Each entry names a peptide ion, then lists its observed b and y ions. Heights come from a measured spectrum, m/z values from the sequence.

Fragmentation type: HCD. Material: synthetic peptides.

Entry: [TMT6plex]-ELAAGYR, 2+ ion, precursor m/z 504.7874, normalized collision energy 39
175.119	85	y1
338.182	4	y2
359.213	53	b1
395.204	6	y3
466.241	11	y4
472.297	37	b2
537.278	19	y5
543.334	63	b3
614.371	44	b4
650.362	44	y6
671.393	100	b5
834.456	18	b6

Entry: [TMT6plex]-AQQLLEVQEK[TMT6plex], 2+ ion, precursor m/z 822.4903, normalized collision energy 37
301.207	61	b1
376.276	82	y1
429.266	57	b2
505.318	41	y2
557.324	95	b3
633.377	69	y3
670.409	84	b4
732.445	61	y4
783.493	62	b5
861.488	61	y5
912.535	100	b6
974.572	54	y6
1011.604	49	b7
1087.656	39	y7
1139.662	24	b8
1215.715	22	y8
1268.705	26	b9
1343.773	22	y9

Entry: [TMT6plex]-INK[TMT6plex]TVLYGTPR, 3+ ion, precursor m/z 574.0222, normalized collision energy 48
175.119	86	y1
272.172	68	y2
297.156	2	y5++
343.254	44	b1
373.219	6	y3
407.781	39	b3++
430.241	18	y4
457.297	32	b2
458.305	100	b4++
507.839	100	b5++
564.381	47	b6++
593.304	18	y5
645.913	8	b7++
674.424	9	b8++
689.406	9	y10++
706.388	17	y6
805.457	12	y7
906.504	9	y8
915.603	3	b4
1014.671	3	b5

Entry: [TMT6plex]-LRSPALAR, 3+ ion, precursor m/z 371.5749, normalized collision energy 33
175.119	77	y1
180.124	3	y3++
246.156	28	y2
250.181	100	b2++
264.169	40	y5++
293.697	25	b3++
307.685	2	y6++
343.254	25	b1
359.240	69	y3
377.742	41	b5++
385.735	6	y7++
430.277	74	y4
434.284	54	b6++
469.803	31	b7++
499.355	2	b2
527.330	79	y5
614.362	24	y6
754.477	8	b5
867.561	3	b6

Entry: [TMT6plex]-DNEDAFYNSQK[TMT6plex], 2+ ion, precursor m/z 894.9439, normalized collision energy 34
345.197	35	b1
376.276	40	y1
459.240	12	b2
504.334	15	y2
588.283	20	b3
591.366	28	y3
703.310	100	b4
705.409	29	y4
774.347	29	b5
868.473	33	y5
921.415	38	b6
1015.541	17	y6
1084.479	16	b7
1086.578	48	y7
1198.521	16	b8
1201.605	13	y8
1285.553	4	b9
1330.648	6	y9
1413.612	9	b10
1444.691	13	y10

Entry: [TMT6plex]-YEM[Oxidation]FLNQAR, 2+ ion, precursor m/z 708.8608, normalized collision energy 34
175.119	100	y1
393.234	57	b1
522.276	57	b2
669.312	14	b3
748.410	14	y6
816.380	14	b4

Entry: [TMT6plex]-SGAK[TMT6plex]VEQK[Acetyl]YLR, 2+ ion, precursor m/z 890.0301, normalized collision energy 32
175.119	100	y1
288.203	13	y2
317.202	35	b1
374.224	11	b2
445.261	20	b3
451.266	15	y3
515.818	21	b6++
579.848	16	b7++
621.372	26	y4
664.901	96	b8++
667.903	9	y8++
703.422	10	y9++
731.933	46	y10++
746.432	91	b9++
749.430	99	y5
802.519	45	b4
802.974	61	b10++
878.473	27	y6
901.587	24	b5
977.541	26	y7
1030.630	55	b6
1158.688	15	b7
1328.794	21	b8
1405.836	10	y9
1462.858	20	y10
1491.857	12	b9
1604.941	31	b10

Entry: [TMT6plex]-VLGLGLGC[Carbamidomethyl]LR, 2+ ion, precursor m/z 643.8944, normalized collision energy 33
175.119	47	y1
288.203	4	y2
329.239	70	b1
442.323	36	b2
499.344	19	b3
505.255	8	y4
612.428	23	b4
618.339	4	y5
669.450	32	b5
675.361	27	y6
782.534	22	b6
788.445	9	y7
839.555	26	b7
845.466	55	y8
958.550	100	y9
999.586	28	b8
1112.670	13	b9

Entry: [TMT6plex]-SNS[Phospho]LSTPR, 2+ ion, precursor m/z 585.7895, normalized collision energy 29
175.119	18	y1
272.172	100	y2
317.202	7	b1
373.219	41	y3
431.245	8	b2
460.251	27	y4
573.336	68	y5
598.244	5	b3
798.360	8	b5
899.407	7	b6

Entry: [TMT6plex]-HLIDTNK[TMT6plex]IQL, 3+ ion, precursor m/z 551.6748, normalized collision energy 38
132.102	9	y1
184.118	2	b1++
240.660	11	b2++
260.160	9	y2
297.202	12	b3++
354.716	60	b4++
367.229	73	b1
373.245	5	y3
405.240	14	b5++
462.261	11	b6++
473.300	4	y6++
480.313	98	b2
593.397	25	b3
640.890	100	b7++
697.432	24	b8++
708.424	27	b4
730.502	7	y4
761.461	4	b9++
809.472	4	b5
844.545	5	y5
923.515	4	b6
945.593	6	y6
1060.620	4	y7

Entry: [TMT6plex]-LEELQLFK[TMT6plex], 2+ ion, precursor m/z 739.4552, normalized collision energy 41
343.254	50	b1
376.276	75	y1
472.297	58	b2
523.344	59	y2
601.339	100	b3
636.428	39	y3
714.424	55	b4
764.487	31	y4
842.482	96	b5
877.571	24	y5
955.566	42	b6
1006.613	17	y6
1102.635	13	b7
1135.656	16	y7